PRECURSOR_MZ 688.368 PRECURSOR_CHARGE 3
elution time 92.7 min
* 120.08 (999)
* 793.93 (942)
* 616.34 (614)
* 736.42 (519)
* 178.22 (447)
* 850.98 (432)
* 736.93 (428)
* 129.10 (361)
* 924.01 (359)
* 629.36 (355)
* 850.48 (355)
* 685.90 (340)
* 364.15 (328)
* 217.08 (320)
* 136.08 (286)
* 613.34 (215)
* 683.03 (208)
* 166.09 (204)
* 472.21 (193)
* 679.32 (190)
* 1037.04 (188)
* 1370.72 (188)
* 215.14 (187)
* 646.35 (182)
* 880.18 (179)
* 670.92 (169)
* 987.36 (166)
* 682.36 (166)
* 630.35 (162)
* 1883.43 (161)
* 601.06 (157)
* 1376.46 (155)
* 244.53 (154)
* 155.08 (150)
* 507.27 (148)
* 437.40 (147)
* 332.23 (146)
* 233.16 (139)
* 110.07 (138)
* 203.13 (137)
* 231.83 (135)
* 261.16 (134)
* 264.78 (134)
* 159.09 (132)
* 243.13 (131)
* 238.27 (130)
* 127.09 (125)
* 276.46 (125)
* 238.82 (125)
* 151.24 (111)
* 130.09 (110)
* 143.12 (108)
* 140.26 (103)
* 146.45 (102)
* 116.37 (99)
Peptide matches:
#1 TDFLDTIKSNLDRALGRQ (90%)
PTMs: none
Chemical formula: C88H147N27O30
Intensity explained: 44%
Cleavages seen: 6 of 17
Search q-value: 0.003
Organism: Homo sapiens
Marked peaks: 120.08 imm F, 217.08 b2, 364.15 b3, 616.34 y16^3, 629.36 y11^2, 682.36 precursor-H2O^3, 685.90 y12^2, 736.42 y13^2, 793.93 y14^2, 850.48 y15^2, 850.98 y15^2 isotope, 924.01 y16^2

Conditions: The analysed material came from Homo sapiens. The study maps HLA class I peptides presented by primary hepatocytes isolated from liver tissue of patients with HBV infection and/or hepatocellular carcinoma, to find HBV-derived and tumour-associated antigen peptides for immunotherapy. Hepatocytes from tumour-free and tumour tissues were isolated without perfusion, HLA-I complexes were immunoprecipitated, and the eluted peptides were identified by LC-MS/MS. Conditions of this sample: extract: HLA-I bound peptides (immunoprecipitation). The analysis was done without digesting the sample with a protease. Acquisition: HCD on Orbitrap Fusion Lumos.